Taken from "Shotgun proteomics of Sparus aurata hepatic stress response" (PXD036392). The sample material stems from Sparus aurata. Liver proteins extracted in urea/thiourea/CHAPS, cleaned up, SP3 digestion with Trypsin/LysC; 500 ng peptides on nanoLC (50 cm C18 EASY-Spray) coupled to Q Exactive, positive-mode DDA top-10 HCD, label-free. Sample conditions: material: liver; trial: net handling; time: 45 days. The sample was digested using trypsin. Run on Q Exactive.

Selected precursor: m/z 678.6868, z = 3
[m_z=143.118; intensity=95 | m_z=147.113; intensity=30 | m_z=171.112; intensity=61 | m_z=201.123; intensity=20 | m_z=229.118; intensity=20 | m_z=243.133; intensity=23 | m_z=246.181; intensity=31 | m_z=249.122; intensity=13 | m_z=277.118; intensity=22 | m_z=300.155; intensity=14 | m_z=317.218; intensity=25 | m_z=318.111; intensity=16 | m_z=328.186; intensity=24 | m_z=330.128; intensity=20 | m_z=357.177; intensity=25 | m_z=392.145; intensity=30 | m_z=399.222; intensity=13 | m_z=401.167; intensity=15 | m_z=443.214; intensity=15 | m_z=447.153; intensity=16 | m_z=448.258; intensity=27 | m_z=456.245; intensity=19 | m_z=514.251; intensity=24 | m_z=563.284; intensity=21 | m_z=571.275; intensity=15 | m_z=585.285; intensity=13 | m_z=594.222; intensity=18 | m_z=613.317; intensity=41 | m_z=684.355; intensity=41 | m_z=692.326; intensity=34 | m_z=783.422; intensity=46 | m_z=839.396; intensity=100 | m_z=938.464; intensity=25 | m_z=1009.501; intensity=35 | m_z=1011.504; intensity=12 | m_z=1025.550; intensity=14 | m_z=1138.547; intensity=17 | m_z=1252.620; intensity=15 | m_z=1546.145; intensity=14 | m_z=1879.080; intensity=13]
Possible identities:
#1 AVADVDLVIEAVFEDMAVK: 99%
Modifications: none
Elemental formula: C91H148N20O30S
Error: -0.3 ppm
Bond coverage: 16 of 18
Species: Sparus aurata
Fragment assignments:
[m_z=143.118; intensity=95; ion=a2 | m_z=147.113; intensity=30; ion=y1 | m_z=171.112; intensity=61; ion=b2 | m_z=201.123; intensity=20; ion=internal-DL-28 | m_z=229.118; intensity=20; ion=internal-DL | m_z=243.133; intensity=23; ion=internal-IE | m_z=246.181; intensity=31; ion=y2 | m_z=249.122; intensity=13; ion=internal-FE-28 | m_z=277.118; intensity=22; ion=internal-FE | m_z=300.155; intensity=14; ion=internal-EAV | m_z=317.218; intensity=25; ion=y3 | m_z=318.111; intensity=16; ion=internal-DMA | m_z=328.186; intensity=24; ion=internal-VDL | m_z=330.128; intensity=20; ion=internal-DVD | m_z=357.177; intensity=25; ion=b4 | m_z=392.145; intensity=30; ion=internal-FED | m_z=399.222; intensity=13; ion=? | m_z=401.167; intensity=15; ion=internal-ADVD | m_z=443.214; intensity=15; ion=internal-DVDL | m_z=447.153; intensity=16; ion=internal-EDMA | m_z=448.258; intensity=27; ion=y4 | m_z=456.245; intensity=19; ion=b5 | m_z=514.251; intensity=24; ion=? | m_z=563.284; intensity=21; ion=y5 | m_z=571.275; intensity=15; ion=b6 | m_z=585.285; intensity=13; ion=? | m_z=594.222; intensity=18; ion=? | m_z=613.317; intensity=41; ion=? | m_z=684.355; intensity=41; ion=b7 | m_z=692.326; intensity=34; ion=y6 | m_z=783.422; intensity=46; ion=b8 | m_z=839.396; intensity=100; ion=y7 | m_z=938.464; intensity=25; ion=y8 | m_z=1009.501; intensity=35; ion=y9 | m_z=1011.504; intensity=12; ion=? | m_z=1025.550; intensity=14; ion=b10 | m_z=1138.547; intensity=17; ion=y10 | m_z=1252.620; intensity=15; ion=? | m_z=1546.145; intensity=14; ion=? | m_z=1879.080; intensity=13; ion=?]